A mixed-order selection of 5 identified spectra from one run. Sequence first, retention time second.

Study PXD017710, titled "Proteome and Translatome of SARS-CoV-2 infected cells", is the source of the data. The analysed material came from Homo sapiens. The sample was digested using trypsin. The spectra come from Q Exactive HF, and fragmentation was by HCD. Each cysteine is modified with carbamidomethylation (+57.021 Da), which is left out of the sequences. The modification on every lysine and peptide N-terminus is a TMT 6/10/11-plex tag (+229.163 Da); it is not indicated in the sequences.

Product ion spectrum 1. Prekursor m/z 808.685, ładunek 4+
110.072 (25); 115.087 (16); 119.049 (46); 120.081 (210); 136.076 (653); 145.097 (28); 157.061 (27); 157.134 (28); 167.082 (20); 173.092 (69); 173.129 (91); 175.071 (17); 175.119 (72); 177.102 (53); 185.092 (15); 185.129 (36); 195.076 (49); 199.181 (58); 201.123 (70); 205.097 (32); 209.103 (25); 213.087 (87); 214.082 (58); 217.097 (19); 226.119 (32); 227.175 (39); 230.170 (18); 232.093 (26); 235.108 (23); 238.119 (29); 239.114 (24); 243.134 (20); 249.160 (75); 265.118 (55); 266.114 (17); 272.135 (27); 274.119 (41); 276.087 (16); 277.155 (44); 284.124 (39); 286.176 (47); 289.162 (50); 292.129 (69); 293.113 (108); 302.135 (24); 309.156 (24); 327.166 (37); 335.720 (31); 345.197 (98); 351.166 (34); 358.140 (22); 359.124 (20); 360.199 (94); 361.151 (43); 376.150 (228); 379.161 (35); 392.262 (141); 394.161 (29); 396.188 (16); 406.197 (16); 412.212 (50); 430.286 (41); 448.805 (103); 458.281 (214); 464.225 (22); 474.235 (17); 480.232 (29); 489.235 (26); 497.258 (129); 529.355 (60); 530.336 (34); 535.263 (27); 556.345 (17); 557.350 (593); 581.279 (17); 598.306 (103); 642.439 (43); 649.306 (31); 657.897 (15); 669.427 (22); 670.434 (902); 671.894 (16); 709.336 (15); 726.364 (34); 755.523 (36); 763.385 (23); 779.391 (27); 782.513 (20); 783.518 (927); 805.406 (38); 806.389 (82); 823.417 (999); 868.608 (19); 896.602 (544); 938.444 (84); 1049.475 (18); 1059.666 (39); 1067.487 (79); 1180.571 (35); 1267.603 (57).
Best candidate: DLVILLYETALLSSGFSLEDPQTHANR, probability 99%
Peak identities: 110.07 [immonium H] | 120.08 [immonium F] | 136.08 [immonium Y] | 145.10 [internal-TA-CO] | 157.06 [internal-SS-H2O] | 157.13 [internal-AL-CO] | 173.09 [internal-TA] | 173.13 [internal-LS-CO] | 175.07 [internal-SS] | 175.12 [y1] | 177.10 [internal-GF-CO] | 185.09 [internal-DP-CO] | 185.13 [internal-AL] | 199.18 [internal-IL-CO] | 201.12 [internal-LS] | 205.10 [internal-GF] | 209.10 [internal-HA] | 213.09 [internal-DP] | 214.08 [internal-SSG-H2O] | 217.10 [internal-FS-H2O] | 226.12 [internal-PQ] | 227.18 [internal-IL] | 230.17 [intact tag] | 232.09 [internal-SSG] | 235.11 [internal-FS] | 239.11 [internal-TH] | 243.13 [internal-LE] | 249.16 [internal-LY-CO] | 265.12 [internal-YE-CO] | 272.14 [y2-NH3] | 274.12 [internal-SGF-H2O] | 277.16 [internal-LY] | 284.12 [internal-ETA-H2O] | 286.18 [internal-TAL] | 289.16 [y2] | 292.13 [internal-SGF] | 293.11 [internal-YE] | 302.14 [internal-ETA] | 309.16 [internal-PQT-H2O] | 327.17 [internal-PQT] | 345.20 [b1] | 360.20 [y3] | 376.15 [internal-YET-H2O] | 379.16 [internal-SSGF] | 394.16 [internal-YET] | 406.20 [internal-LYE] | 412.21 [y7 2+] | 430.29 [a2] | 458.28 [b2] | 464.23 [internal-PQTH] | 480.23 [y4-NH3] | 497.26 [y4] | 529.36 [a3] | 535.26 [internal-PQTHA] | 557.35 [b3] | 581.28 [y5-NH3] | 598.31 [y5] | 642.44 [a4] | 649.31 [internal-PQTHAN] | 670.43 [b4] | 709.34 [y6-NH3] | 726.36 [y6] | 755.52 [a5] | 783.52 [b5] | 805.41 [y7-H2O] | 806.39 [y7-NH3] | 823.42 [y7] | 868.61 [a6] | 896.60 [b6] | 938.44 [y8] | 1049.48 [y9-H2O] | 1059.67 [b7] | 1067.49 [y9] | 1180.57 [y10] | 1267.60 [y11]
tR = 128.4 min

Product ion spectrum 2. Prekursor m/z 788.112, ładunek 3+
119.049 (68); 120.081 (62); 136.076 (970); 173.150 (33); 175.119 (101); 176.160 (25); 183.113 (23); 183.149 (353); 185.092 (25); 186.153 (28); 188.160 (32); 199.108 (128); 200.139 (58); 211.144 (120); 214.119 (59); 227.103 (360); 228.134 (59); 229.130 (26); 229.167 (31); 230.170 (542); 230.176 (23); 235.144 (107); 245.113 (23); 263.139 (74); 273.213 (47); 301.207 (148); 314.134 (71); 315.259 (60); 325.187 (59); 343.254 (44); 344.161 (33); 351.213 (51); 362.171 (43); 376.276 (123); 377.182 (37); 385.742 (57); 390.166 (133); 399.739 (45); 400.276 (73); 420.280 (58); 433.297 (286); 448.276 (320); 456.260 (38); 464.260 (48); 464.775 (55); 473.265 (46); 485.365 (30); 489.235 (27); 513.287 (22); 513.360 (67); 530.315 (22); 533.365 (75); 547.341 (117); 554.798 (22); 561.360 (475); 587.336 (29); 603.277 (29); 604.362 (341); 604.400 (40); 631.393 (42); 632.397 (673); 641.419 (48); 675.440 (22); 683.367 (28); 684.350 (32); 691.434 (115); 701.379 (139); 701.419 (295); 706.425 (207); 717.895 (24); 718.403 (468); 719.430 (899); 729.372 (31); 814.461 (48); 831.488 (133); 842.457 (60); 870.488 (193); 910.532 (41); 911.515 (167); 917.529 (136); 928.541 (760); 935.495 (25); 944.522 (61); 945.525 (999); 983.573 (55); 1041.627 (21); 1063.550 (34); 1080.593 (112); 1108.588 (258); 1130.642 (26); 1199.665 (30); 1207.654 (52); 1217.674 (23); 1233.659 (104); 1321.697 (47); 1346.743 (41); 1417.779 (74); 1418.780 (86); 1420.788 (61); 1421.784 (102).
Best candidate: AFLASPEYVNLPINGNGK, probability 99%
Peak identities: 120.08 [immonium F] | 136.08 [immonium Y] | 183.15 [internal-LP-CO] | 185.09 [internal-SP] | 199.11 [internal-PE-CO] | 200.14 [internal-NL-CO] | 211.14 [internal-LP] | 214.12 [internal-VN] | 227.10 [internal-PE] | 228.13 [internal-NL] | 230.17 [intact tag] | 235.14 [internal-YV-CO] | 263.14 [internal-YV] | 273.21 [a1] | 301.21 [b1] | 314.13 [internal-SPE] | 325.19 [internal-NLP] | 376.28 [y1] | 377.18 [internal-YVN] | 390.17 [internal-PEY] | 420.28 [a2] | 433.30 [y2] | 448.28 [b2] | 456.26 [y7-NH3 2+] | 464.78 [y7 2+] | 489.24 [internal-PEYV] | 530.32 [y3-NH3] | 533.37 [a3] | 547.34 [y3] | 561.36 [b3] | 587.34 [y4-NH3] | 603.28 [internal-PEYVN] | 604.36 [y4] | 604.40 [a4] | 632.40 [b4] | 691.43 [a5] | 701.38 [y5-NH3] | 701.42 [b5-H2O] | 718.40 [y5] | 719.43 [b5] | 814.46 [y6-NH3] | 831.49 [y6] | 911.52 [y7-NH3] | 917.53 [a7] | 928.54 [y7] | 945.53 [b7] | 1041.63 [y8] | 1080.59 [a8] | 1108.59 [b8] | 1207.65 [b9] | 1321.70 [b10]
tR = 117.6 min

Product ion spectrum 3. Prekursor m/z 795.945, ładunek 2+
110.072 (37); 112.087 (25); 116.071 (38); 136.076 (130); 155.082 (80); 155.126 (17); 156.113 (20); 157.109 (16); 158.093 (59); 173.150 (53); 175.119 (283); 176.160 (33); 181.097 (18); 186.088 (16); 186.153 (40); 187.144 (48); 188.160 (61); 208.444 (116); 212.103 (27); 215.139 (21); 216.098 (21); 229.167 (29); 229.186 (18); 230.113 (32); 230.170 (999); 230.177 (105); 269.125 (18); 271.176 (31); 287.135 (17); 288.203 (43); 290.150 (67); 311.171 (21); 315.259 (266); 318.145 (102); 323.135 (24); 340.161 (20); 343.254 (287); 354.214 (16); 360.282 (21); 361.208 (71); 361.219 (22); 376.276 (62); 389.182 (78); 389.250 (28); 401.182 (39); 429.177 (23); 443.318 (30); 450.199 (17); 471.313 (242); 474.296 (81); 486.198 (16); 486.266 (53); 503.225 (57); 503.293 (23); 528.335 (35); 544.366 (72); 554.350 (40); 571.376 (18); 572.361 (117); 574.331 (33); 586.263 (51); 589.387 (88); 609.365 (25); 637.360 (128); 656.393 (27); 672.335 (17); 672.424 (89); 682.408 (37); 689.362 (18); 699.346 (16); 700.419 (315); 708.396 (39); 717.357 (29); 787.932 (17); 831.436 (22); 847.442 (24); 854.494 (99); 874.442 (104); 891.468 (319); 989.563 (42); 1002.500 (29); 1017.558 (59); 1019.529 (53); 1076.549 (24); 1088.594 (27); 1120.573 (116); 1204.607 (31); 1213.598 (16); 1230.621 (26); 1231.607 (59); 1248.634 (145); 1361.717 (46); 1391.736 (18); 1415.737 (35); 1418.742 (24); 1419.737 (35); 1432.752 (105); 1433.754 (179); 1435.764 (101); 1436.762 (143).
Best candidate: IQTQPGYANTLR, probability 99%
Peak identities: 112.09 [immonium R-NH3] | 136.08 [immonium Y] | 155.08 [internal-PG] | 157.11 [y1-H2O] | 158.09 [y1-NH3] | 175.12 [y1] | 186.09 [internal-AN] | 187.14 [internal-TL-CO] | 212.10 [internal-QT-H2O] | 215.14 [internal-TL] | 216.10 [internal-NT] | 230.11 [internal-QT] | 230.17 [intact tag] | 269.13 [internal-ANT-H2O] | 271.18 [y2-NH3] | 287.14 [internal-ANT] | 288.20 [y2] | 315.26 [a1] | 318.15 [internal-PGY] | 343.25 [b1] | 389.18 [internal-PGYA] | 389.25 [y3] | 443.32 [a2] | 450.20 [internal-YANT] | 471.31 [b2] | 486.27 [y4-NH3] | 503.23 [internal-PGYAN] | 503.29 [y4] | 544.37 [a3] | 554.35 [b3-H2O] | 572.36 [b3] | 574.33 [y5] | 672.42 [a4] | 682.41 [b4-H2O] | 700.42 [b4] | 854.49 [b6] | 874.44 [y8-NH3] | 891.47 [y8] | 989.56 [a7] | 1002.50 [y9-NH3] | 1017.56 [b7] | 1019.53 [y9] | 1088.59 [b8] | 1120.57 [y10] | 1230.62 [y11-H2O] | 1231.61 [y11-NH3] | 1248.63 [y11]
tR = 45.0 min

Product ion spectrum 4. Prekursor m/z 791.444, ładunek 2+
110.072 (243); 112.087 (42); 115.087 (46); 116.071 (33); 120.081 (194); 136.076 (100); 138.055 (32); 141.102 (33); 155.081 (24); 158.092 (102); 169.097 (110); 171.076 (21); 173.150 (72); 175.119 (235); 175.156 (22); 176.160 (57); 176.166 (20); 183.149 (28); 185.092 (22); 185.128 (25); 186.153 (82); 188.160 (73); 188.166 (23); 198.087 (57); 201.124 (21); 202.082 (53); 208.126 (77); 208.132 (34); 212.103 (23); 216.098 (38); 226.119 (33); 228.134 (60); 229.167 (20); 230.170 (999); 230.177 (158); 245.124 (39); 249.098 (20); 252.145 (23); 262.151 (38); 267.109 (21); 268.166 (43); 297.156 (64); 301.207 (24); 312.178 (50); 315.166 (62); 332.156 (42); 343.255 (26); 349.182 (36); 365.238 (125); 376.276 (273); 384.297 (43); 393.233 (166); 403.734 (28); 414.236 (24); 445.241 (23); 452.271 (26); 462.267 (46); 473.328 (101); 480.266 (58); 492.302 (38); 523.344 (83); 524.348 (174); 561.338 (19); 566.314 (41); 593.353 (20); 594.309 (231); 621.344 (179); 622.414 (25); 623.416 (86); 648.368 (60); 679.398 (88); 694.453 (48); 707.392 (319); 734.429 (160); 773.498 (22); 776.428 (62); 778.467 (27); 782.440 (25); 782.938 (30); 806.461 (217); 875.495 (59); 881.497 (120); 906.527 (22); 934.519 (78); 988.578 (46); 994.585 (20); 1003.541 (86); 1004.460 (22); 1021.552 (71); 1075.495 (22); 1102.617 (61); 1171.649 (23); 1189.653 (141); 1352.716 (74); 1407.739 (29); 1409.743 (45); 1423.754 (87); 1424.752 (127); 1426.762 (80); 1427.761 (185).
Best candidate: YSNLVQSVLSSR, probability 99%
Peak identities: 112.09 [immonium R-NH3] | 136.08 [immonium Y] | 158.09 [y1-NH3] | 175.12 [y1] | 230.17 [intact tag] | 245.12 [y2-NH3] | 262.15 [y2] | 297.16 [internal-SNL-H2O] | 315.17 [internal-SNL] | 332.16 [y3-NH3] | 349.18 [y3] | 365.24 [a1] | 393.23 [b1] | 414.24 [internal-SNLV] | 445.24 [y4-NH3] | 452.27 [a2] | 462.27 [y4] | 480.27 [b2] | 561.34 [y5] | 566.31 [a3] | 594.31 [b3] | 648.37 [y6] | 679.40 [a4] | 707.39 [b4] | 776.43 [y7] | 778.47 [a5] | 782.44 [parent-H2O 2+] | 782.94 [parent-NH3 2+] | 806.46 [b5] | 875.50 [y8] | 906.53 [a6] | 934.52 [b6] | 988.58 [y9] | 1003.54 [b7-H2O] | 1021.55 [b7] | 1102.62 [y10] | 1171.65 [y11-H2O] | 1189.65 [y11]
tR = 99.4 min

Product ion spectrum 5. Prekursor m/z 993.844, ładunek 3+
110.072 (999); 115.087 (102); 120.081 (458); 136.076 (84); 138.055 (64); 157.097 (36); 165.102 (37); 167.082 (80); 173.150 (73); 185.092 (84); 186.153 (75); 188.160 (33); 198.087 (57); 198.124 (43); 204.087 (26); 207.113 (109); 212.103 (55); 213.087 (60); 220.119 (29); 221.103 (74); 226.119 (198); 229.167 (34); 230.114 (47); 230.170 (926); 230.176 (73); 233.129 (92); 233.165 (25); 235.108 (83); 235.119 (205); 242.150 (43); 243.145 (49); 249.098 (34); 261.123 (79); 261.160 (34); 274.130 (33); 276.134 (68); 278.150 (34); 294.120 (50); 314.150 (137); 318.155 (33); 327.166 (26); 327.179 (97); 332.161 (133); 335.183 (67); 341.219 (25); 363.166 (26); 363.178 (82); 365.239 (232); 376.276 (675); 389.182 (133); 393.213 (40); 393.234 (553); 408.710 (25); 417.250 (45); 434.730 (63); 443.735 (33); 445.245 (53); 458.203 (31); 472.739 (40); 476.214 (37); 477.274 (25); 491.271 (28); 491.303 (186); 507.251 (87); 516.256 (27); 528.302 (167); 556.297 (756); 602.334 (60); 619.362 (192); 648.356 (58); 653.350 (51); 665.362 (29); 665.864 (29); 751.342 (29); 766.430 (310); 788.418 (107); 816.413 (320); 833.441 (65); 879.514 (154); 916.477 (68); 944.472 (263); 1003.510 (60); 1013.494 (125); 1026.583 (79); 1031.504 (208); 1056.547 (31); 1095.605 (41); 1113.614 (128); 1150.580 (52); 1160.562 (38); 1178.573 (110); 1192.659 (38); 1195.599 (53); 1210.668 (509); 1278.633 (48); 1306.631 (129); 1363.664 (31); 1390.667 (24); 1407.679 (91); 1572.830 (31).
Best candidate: YYPYQSFQTPQHPSFLFQDK, probability 99%
Peak identities: 110.07 [immonium H] | 120.08 [immonium F] | 136.08 [immonium Y] | 157.10 [internal-PS-CO] | 167.08 [internal-PS-H2O] | 185.09 [internal-PS] | 198.12 [internal-PQ-CO] | 207.11 [internal-SF-CO] | 212.10 [internal-QT-H2O] | 226.12 [internal-PQ] | 230.11 [internal-QT] | 230.17 [intact tag] | 233.13 [internal-YP-CO] | 233.17 [internal-FL-CO] | 235.11 [internal-SF] | 235.12 [internal-HP] | 261.12 [internal-YP] | 261.16 [internal-FL] | 276.13 [internal-FQ] | 314.15 [internal-PSF-H2O] | 327.17 [internal-QTP] | 332.16 [internal-PSF] | 363.17 [internal-QSF] | 363.18 [internal-PQH] | 365.24 [a1] | 376.28 [y1] | 389.18 [internal-PYQ] | 393.23 [b1] | 445.25 [internal-PSFL] | 476.21 [internal-PYQS] | 491.30 [y2] | 528.30 [a2] | 556.30 [b2] | 602.33 [y3-NH3] | 619.36 [y3] | 653.35 [b3] | 665.36 [y9-H2O 2+] | 665.86 [y9-H2O 2+ isotope] | 751.34 [internal-PYQSFQ] | 766.43 [y4] | 788.42 [a4] | 816.41 [b4] | 879.51 [y5] | 916.48 [a5] | 944.47 [b5] | 1003.51 [a6] | 1013.49 [b6-H2O] | 1026.58 [y6] | 1031.50 [b6] | 1095.61 [y7-H2O] | 1113.61 [y7] | 1150.58 [a7] | 1160.56 [b7-H2O] | 1178.57 [b7] | 1192.66 [y8-H2O] | 1210.67 [y8] | 1278.63 [a8] | 1306.63 [b8] | 1407.68 [b9] | 1572.83 [y11]
tR = 108.0 min